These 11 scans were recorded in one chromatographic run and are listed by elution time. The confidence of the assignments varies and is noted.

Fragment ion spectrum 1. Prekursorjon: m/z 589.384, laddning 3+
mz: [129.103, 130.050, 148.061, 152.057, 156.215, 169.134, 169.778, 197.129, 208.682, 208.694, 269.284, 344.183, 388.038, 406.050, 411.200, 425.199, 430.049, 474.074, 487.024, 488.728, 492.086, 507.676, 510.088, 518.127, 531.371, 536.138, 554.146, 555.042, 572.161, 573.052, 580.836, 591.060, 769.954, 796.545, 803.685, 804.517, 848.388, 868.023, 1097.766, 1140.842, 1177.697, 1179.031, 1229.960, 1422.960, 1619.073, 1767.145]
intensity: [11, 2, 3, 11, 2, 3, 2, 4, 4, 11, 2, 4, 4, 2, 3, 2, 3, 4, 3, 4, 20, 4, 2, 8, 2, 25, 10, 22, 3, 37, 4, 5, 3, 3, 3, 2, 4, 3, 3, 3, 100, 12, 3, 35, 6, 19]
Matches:
* KKKKNKKKKSPVPVE - 0.60
Neutral mass: 1765.130 Da
Fragment ions:
ion	m/z
y1	148.061
y3	344.183
b2^2	129.103
b12	1422.960
b14	1619.073
y1-18	130.050

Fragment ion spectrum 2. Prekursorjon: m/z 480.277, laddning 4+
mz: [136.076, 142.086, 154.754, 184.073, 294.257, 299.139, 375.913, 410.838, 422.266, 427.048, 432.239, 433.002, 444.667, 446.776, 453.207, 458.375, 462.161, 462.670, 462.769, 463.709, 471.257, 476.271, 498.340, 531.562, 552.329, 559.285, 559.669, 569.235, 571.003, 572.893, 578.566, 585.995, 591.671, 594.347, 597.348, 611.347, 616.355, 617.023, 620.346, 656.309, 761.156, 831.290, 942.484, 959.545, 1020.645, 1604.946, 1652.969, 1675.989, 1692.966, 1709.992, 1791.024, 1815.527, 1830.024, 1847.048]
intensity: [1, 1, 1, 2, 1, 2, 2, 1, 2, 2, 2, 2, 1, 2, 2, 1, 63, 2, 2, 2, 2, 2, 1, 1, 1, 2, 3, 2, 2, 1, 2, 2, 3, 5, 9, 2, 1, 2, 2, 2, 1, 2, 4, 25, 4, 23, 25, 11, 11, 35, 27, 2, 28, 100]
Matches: unidentified
Neutral mass: 1917.079 Da

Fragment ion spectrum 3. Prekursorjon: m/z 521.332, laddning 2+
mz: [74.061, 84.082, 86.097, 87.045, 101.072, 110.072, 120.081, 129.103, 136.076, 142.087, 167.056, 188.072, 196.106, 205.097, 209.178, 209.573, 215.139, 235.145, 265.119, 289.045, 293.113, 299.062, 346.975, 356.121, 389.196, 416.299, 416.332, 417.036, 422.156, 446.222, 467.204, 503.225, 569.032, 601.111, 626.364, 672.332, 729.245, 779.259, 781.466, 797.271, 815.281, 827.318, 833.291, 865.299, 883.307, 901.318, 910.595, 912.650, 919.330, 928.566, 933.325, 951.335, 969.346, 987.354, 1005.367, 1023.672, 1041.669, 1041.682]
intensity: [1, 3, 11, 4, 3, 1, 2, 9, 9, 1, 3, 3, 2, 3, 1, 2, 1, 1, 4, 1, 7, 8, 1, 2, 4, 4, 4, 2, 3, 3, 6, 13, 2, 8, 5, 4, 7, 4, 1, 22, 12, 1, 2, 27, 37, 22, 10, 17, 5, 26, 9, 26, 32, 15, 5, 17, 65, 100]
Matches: no peptide assigned
Neutral mass: 1040.649 Da

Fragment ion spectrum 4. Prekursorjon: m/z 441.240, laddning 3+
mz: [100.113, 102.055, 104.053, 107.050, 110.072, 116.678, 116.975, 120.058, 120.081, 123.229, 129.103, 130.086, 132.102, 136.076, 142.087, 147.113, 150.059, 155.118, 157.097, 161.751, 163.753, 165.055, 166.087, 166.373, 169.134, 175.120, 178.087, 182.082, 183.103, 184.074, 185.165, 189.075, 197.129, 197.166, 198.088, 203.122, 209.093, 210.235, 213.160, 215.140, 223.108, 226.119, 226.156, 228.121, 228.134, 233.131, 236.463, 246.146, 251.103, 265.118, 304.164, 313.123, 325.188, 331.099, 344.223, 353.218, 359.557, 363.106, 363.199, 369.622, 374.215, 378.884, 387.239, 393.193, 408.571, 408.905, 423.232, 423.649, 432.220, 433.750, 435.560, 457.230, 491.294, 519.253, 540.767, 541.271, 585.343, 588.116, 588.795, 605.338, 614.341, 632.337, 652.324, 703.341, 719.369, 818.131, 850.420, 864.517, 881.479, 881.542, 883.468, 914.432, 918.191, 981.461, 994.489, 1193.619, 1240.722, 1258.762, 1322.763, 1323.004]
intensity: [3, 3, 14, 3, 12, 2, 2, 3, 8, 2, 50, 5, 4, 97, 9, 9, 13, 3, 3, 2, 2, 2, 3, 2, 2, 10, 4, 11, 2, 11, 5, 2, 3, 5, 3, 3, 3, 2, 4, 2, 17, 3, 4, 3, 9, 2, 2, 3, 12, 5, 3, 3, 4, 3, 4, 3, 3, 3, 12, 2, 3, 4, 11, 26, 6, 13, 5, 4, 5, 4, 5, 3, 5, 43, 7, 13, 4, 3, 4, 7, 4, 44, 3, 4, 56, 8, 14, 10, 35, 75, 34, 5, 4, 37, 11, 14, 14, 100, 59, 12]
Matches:
* KIVMNMNKSTR - 0.90
Mods: none
Neutral mass: 1320.698 Da
Fragment ions:
ion	m/z
y1	175.120
y3	363.199
y4	491.294
y5	605.338
y7	850.420
y8	981.461
y9^2	540.767
y10	1193.619
y10-17^2	588.795
p-17^3	435.560
Imm-M	104.053

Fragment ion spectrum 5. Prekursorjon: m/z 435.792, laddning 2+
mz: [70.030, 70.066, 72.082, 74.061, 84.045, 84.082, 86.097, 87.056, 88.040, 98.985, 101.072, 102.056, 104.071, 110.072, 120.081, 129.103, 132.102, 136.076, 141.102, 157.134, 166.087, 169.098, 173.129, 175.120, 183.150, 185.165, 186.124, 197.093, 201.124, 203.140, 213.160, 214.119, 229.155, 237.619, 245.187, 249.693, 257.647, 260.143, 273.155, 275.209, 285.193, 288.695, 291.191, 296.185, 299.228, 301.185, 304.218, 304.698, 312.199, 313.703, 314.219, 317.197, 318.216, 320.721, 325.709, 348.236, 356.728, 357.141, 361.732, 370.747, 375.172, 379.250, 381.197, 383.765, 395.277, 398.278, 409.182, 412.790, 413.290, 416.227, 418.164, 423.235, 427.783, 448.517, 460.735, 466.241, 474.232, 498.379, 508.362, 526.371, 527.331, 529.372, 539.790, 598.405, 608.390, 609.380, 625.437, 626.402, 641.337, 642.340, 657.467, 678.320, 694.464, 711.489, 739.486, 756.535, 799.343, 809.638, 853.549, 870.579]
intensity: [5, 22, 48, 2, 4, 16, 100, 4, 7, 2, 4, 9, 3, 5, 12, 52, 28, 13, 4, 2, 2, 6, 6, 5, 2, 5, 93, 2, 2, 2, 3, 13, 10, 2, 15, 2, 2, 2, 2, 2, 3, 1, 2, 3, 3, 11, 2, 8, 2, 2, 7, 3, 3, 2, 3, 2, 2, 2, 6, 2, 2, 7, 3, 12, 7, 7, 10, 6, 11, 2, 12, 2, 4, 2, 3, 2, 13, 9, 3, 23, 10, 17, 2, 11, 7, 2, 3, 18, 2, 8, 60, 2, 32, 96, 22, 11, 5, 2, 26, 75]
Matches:
* NVKGKVIL - 0.90
Mods: none
Neutral mass: 869.569 Da
Fragment ions:
ion	m/z
y1	132.102
y2	245.187
y5	529.372
y6	657.467
y7	756.535
b2	214.119
b5	527.331
b6	626.402
b6^2	313.703
b7	739.486
y6-17^2	320.721
b2-17	197.093
b6-18	608.390
b6-18^2	304.698
b7-17^2	361.732
a1	87.056
a2	186.124
a3	314.219
a6	598.405
a7	711.489
p	870.579
VI-28 internal	185.165
VI internal	213.160
VKG internal	285.193
GKVI internal	398.278
VKGK internal	413.290
Imm-V	72.082
Imm-K-17	84.082
Imm-L/I	86.097

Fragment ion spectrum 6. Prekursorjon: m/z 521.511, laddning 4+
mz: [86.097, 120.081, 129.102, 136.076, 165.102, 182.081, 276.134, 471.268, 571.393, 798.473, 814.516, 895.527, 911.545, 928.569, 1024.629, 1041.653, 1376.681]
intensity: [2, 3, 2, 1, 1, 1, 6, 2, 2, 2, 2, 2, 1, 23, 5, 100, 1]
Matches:
* QHLDNVDQTGPKAWKGSTT - 0.60
Neutral mass: 2082.015 Da
Fragment ions:
ion	m/z
y13	1376.681
Imm-L/I	86.097

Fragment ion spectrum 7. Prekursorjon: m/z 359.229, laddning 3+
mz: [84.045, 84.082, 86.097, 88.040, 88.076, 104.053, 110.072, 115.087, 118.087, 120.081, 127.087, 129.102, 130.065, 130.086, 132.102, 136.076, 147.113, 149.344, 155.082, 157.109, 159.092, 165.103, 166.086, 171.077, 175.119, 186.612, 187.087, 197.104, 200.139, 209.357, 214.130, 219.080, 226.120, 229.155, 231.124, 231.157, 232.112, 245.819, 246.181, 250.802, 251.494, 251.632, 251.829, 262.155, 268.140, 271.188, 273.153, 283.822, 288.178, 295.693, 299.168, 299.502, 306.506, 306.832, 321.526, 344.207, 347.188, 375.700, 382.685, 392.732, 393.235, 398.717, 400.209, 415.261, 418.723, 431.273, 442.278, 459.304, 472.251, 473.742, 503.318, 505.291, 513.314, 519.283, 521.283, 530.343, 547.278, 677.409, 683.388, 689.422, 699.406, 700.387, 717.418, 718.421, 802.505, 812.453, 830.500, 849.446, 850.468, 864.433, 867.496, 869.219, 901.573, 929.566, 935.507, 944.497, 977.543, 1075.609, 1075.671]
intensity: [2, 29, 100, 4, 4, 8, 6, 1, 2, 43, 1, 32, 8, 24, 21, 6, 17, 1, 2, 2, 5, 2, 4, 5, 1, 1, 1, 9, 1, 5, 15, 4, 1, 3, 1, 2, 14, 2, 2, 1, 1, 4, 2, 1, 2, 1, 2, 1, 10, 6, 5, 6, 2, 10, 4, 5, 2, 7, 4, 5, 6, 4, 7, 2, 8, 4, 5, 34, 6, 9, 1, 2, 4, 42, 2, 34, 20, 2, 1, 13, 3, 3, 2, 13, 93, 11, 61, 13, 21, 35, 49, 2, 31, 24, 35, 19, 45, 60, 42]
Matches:
* RRFIGSIVK - 0.85
Mods: none
Neutral mass: 1074.665 Da
Fragment ions:
ion	m/z
y1	147.113
y2	246.181
y5	503.318
b2^2	157.109
b6	717.418
b7	830.500
b8	929.566
y1-18	129.102
y1-17	130.086
y2-17	229.155
b6-18	699.406
b6-17	700.387
a6	689.422
a7	802.505
a8	901.573
p	1075.671
Imm-K-17	84.082
Imm-L/I	86.097
Imm-F	120.081

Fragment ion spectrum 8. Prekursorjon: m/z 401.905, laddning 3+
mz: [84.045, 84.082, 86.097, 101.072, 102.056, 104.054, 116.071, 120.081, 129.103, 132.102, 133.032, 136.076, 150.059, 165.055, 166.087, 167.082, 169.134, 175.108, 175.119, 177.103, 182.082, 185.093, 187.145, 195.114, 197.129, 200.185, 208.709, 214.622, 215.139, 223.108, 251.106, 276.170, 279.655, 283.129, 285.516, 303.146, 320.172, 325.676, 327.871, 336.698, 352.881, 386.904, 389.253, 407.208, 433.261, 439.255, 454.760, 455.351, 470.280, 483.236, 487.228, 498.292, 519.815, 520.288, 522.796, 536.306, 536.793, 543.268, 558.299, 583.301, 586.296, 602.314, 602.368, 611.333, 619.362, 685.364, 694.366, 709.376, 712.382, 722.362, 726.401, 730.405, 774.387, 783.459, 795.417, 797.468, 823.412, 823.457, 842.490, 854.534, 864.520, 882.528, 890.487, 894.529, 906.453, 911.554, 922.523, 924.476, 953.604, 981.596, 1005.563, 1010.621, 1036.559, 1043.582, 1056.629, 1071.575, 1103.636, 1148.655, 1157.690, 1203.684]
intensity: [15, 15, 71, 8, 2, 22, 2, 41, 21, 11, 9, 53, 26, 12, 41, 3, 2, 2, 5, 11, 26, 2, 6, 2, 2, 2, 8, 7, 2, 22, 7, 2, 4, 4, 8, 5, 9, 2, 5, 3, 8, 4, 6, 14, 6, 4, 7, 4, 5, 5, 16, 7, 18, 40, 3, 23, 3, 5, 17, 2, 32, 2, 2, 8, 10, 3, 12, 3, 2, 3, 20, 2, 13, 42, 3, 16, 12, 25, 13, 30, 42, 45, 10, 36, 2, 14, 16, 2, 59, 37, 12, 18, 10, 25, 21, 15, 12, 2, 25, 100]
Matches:
* RRDVQKVVGF - 0.70
Neutral mass: 1202.693 Da
Fragment ions:
ion	m/z
y1	166.087
y2	223.108
b3^2	214.622
b6	783.459
b7	882.528
b8	981.596
b9^2	519.815
b7-18	864.520
a7	854.534
a8	953.604
Imm-Q-17	84.045
Imm-K-17	84.082
Imm-Q	101.072
Imm-F	120.081

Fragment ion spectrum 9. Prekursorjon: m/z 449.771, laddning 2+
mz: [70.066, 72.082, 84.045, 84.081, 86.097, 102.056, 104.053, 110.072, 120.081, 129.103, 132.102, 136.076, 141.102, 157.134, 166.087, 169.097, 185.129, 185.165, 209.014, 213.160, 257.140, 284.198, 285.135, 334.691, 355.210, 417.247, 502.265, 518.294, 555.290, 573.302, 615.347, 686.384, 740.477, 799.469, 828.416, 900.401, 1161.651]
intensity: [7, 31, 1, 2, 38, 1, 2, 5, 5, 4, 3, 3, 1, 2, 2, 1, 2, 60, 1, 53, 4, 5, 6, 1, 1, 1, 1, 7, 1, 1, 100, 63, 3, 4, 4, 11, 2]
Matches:
* VLAPTREL - 0.95
Mods: none
Neutral mass: 897.527 Da
Fragment ions:
ion	m/z
y1	132.102
y3	417.247
y4	518.294
y5	615.347
y6	686.384
y7	799.469
b2	213.160
b3	284.198
y6-18^2	334.691
a2	185.165
AP-28 internal	141.102
LA-28 internal	157.134
AP internal	169.097
LA internal	185.129
PTR internal	355.210
Imm-P	70.066
Imm-V	72.082
Imm-E-18	84.045
Imm-L/I	86.097
Imm-E	102.056

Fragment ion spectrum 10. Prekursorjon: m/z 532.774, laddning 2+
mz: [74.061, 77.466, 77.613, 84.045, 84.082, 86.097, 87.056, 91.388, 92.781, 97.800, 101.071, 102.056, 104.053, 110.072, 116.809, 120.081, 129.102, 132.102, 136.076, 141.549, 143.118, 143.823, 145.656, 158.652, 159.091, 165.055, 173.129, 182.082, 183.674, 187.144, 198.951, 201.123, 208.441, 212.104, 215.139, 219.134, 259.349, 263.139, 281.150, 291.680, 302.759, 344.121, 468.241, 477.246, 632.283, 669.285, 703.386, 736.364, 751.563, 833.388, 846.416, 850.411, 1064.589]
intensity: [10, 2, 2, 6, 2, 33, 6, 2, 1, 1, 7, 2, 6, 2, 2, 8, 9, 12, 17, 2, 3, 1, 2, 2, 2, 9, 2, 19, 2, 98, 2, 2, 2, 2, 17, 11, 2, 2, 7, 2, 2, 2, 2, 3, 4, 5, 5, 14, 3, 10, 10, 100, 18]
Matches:
* TLNTRMESL - 0.80
Neutral mass: 1063.533 Da
Fragment ions:
ion	m/z
y1	132.102
y2	219.134
y6	736.364
y7	850.411
b2	215.139
b7	846.416
y2-18	201.123
y7-17	833.388
a1	74.061
a2	187.144
Imm-E-18	84.045
Imm-L/I	86.097
Imm-N	87.056
Imm-E	102.056
Imm-M	104.053

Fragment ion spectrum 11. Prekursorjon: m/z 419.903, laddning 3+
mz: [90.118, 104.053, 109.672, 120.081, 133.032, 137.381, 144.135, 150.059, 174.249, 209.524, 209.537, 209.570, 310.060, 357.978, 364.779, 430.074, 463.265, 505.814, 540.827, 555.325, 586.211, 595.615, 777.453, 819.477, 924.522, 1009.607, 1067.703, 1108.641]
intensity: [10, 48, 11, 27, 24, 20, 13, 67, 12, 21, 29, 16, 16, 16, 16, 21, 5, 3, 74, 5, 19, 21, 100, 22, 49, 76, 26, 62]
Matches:
* FRFIGRFIAM - 0.60
Neutral mass: 1256.687 Da
Fragment ions:
ion	m/z
y1	150.059
b6	777.453
b7	924.522
b9	1108.641
Imm-M	104.053
Imm-F	120.081

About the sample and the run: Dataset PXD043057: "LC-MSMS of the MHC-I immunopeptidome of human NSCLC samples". Sample species: Homo sapiens. No protease digestion was performed before the peptides were measured. Analysis was carried out on orbitrap.